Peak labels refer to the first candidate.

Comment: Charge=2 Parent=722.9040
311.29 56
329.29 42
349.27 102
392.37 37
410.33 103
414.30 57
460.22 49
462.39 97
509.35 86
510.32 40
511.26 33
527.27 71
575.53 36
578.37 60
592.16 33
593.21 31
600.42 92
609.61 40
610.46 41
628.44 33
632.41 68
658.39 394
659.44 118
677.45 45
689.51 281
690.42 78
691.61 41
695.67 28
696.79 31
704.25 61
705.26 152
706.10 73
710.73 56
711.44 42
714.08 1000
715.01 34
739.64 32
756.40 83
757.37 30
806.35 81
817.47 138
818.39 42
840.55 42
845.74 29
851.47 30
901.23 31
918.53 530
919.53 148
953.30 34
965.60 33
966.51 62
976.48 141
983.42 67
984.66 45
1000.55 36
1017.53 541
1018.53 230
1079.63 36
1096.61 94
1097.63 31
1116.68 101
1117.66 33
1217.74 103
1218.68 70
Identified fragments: 349.27 = y3; 462.39 = y4; 575.53 = y5; 632.41 = y6; 689.51 = y7; 817.47 = y8; 918.53 = y9; 1017.53 = y10; 1116.68 = y11; 1217.74 = y12; 329.29 = b3; 527.27 = b5; 628.44 = b6; 756.40 = b7; 1096.61 = b11; 1000.55 = y10-NH3; 311.29 = b3-H2O; 410.33 = b4-H2O; 610.46 = b6-H2O; 965.60 = b10-H2O; 966.51 = b10-NH3; 1079.63 = b11-NH3; 600.42 = a6; 509.35 = b5-H2O or y10++; 714.08 = parent-H2O++; 690.42 = y7 M+1; 757.37 = b7 M+1; 818.39 = y8 M+1; 919.53 = y9 M+1; 1018.53 = y10 M+1; 1097.63 = b11 M+1; 1117.66 = y11 M+1; 1218.68 = y12 M+1
Leading candidate: INTVVTQGGILSDK - 0.99
Molecular formula: C62H109N17O22 | Calculated mass: 1443.7933 Da | Error: +0.1 ppm | Explained intensity: 69% | Bonds covered: 10 of 13

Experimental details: The study's record names Bathymodiolus thermophilus and Bathymodiolus azoricus. Experimental condition: material: gill tissue. For digestion, trypsin was used. Expect fragment mass errors of up to 0.5 m/z.